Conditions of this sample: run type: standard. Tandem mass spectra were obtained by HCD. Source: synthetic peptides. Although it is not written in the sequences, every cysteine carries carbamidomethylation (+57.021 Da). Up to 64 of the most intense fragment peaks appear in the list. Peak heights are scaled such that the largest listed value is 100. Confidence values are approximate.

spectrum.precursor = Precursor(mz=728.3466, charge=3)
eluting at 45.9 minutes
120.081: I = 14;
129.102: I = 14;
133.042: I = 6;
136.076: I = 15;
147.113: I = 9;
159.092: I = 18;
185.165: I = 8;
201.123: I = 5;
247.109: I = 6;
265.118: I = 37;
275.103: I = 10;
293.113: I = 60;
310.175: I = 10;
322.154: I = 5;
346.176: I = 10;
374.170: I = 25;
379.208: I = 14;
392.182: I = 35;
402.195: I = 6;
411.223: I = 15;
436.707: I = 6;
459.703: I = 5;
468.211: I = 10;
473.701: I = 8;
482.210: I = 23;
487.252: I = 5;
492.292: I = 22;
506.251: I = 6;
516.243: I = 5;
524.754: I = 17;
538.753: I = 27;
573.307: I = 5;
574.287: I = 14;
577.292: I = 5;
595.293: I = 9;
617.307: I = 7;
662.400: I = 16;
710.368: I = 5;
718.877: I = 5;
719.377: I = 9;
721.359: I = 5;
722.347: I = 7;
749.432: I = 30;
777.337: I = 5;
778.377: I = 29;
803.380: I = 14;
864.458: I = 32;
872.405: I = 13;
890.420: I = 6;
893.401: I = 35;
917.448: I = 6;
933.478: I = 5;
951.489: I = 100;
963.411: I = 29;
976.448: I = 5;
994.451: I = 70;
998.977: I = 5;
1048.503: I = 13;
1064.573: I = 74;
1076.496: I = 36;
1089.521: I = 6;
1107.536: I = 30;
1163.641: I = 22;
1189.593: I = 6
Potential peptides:
- WYRAPECLLTDGFYTYK [confident, 99%]
Modifications: only the fixed ones; Monoisotopic mass: 2182.0194 Da; Precursor mass error: -0.6 ppm
Fragment annotation: 147.113 (y1+) | 310.175 (y2+) | 411.223 (y3+) | 574.287 (y4+) | 721.359 (y5+) | 778.377 (y6+) | 893.401 (y7+) | 994.451 (y8+) | 1107.536 (y9+) | 917.448 (y15++) | 998.977 (y16++) | 506.251 (b3+) | 577.292 (b4+) | 803.380 (b6+) | 402.195 (b6++) | 963.411 (b7+) | 482.210 (b7++) | 1076.496 (b8+) | 538.753 (b8++) | 1189.593 (b9+) | 595.293 (b9++) | 129.102 (y1-H2O+) | 976.448 (y8-H2O+) | 1089.521 (y9-H2O+) | 473.701 (b7-NH3++) | 322.154 (a2+) | 1048.503 (a8+) | 722.347 (parent-H2O+++) | 247.109 (YT-H2O internal) | 265.118 (YT internal) | 120.081 (immonium F) | 133.042 (immonium C(cam)) | 136.076 (immonium Y) | 159.092 (immonium W)